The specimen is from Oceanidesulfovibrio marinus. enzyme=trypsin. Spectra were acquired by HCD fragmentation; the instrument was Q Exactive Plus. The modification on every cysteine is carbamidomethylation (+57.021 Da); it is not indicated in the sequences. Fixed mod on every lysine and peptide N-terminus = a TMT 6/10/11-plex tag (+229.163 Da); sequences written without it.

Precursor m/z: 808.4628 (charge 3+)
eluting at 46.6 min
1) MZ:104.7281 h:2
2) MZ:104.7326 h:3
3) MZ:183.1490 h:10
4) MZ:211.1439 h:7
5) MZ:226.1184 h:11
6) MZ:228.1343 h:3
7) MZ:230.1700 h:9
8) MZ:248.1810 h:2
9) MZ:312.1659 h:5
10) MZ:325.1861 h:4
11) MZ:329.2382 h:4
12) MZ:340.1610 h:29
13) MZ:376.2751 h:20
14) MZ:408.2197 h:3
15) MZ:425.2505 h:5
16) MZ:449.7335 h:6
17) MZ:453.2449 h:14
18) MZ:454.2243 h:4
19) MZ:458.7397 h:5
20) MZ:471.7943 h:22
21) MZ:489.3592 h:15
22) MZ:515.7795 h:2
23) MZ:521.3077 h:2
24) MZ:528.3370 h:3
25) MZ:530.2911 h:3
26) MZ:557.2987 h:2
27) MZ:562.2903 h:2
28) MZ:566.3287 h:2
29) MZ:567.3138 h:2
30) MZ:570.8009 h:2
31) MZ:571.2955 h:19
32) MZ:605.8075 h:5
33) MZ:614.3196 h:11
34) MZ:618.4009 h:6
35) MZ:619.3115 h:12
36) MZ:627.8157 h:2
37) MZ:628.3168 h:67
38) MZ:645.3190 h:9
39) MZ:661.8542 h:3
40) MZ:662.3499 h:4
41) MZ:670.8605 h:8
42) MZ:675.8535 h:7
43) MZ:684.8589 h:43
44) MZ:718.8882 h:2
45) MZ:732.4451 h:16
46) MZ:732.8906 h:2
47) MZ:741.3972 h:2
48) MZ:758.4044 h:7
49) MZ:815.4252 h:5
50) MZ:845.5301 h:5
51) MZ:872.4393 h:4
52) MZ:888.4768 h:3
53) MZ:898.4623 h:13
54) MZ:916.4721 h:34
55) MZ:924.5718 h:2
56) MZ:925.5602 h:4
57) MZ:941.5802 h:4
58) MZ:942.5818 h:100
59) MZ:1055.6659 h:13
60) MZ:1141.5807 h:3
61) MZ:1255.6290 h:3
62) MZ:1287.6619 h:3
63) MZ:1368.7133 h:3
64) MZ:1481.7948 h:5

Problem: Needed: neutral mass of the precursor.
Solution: The calculation (m/z − 1.00728) × 3 returns 2422.367 Da.

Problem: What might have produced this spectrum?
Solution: YHDLGTPQNIIPLNELK (confidence 99%)

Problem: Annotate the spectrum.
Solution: y6 (942.5818), b9++ (628.3168), b10++ (684.8589), b6 (916.4721), PQN internal (340.1610), y6++ (471.7943), y1 (376.2751), b8++ (571.2955), y4 (732.4451), y2 (489.3592), PQNI internal (453.2449), y7 (1055.6659), b6-H2O (898.4623), b9-H2O++ (619.3115), PQ internal (226.1184), IP-CO internal (183.1490), b3 (645.3190), cleaved tag (230.1700), b4 (758.4044), IP internal (211.1439), b10-H2O++ (675.8535), y3 (618.4009), b6-H2O++ (449.7335), b11 (1481.7948), y5 (845.5301), b6++ (458.7397), b5 (815.4252), y6-NH3 (925.5602), PLN internal (325.1861), y7++ (528.3370), b9 (1255.6290), b10 (1368.7133), a6 (888.4768), NI internal (228.1343), b8 (1141.5807), b5++ (408.2197), b2 (530.2911), b8-H2O++ (562.2903), PQNII internal (566.3287), b11-NH3++ (732.8906), y6-H2O (924.5718), PLNEL internal (567.3138), b11++ (741.3972)

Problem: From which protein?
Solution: Aldehyde ferredoxin oxidoreductase (E8L03_10410, A0ABX6NGH0), residues 239 to 255 (not unique: other genes encoding it, 1).